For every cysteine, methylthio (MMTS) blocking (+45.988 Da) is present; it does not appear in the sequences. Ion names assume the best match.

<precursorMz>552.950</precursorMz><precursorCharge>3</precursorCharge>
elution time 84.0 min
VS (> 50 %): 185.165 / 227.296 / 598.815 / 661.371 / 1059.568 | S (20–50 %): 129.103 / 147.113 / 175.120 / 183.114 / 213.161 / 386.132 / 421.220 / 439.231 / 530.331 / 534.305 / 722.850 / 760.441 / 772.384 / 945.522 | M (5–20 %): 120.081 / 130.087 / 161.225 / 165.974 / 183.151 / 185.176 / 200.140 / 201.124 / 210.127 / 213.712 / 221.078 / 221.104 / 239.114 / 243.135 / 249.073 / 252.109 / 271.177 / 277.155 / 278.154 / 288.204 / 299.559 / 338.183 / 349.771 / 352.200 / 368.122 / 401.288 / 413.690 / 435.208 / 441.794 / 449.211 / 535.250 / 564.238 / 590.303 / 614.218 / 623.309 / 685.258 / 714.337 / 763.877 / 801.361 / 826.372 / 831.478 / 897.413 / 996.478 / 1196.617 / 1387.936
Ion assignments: 175.120 (y1 +R); 288.204 (y2 +L); 401.288 (y3 +L); 530.331 (y4 +E); 661.371 (y5 +M); 760.441 (y6 +V); 831.478 (y7 +A); 945.522 (y8 +N); 1059.568 (y9 +N); 1196.617 (y10 +H); 598.815 (y10^2); 722.850 (y12^2 +CV); 772.384 (y13^2 +V); 213.161 (b2 +IV); 826.372 (b7); 413.690 (b7^2); 897.413 (b8 +A); 449.211 (b8^2); 996.478 (b9 +V); 271.177 (y2-17); 590.303 (y10-17^2); 714.337 (y12-17^2); 763.877 (y13-17^2); 185.165 (a2); 221.078 (int VC-28); 243.135 (int EL); 249.073 (int VC); 252.109 (int HN); 386.132 (int CVH)
Best hit: IVCVHNNAVMELLR, 99%
Modified residues: only the fixed ones
Chemical formula: C70H121N21O19S3
Monoisotopic mass: 1655.8310 Da
Intensity explained: 58%
Cleavages seen: 12 of 13
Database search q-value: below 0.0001
Protein: Probable nucleolar protein 5-1 (NOP5-1, O04658)
Residues: 102-115
Protein's organism: Arabidopsis thaliana
Stretches of unproven order: C3-V4

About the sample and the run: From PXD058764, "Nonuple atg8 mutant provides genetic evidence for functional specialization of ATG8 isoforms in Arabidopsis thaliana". The biological source of the sample is Arabidopsis thaliana. Experimental condition: strain: Col-0; material: seedlings, 7-day-old; extract: streptavidin pull-down of biotinylated proteins, on-bead trypsin digest. Cleavage enzyme: trypsin. Instrument and fragmentation method: Orbitrap Exploris 480, HCD.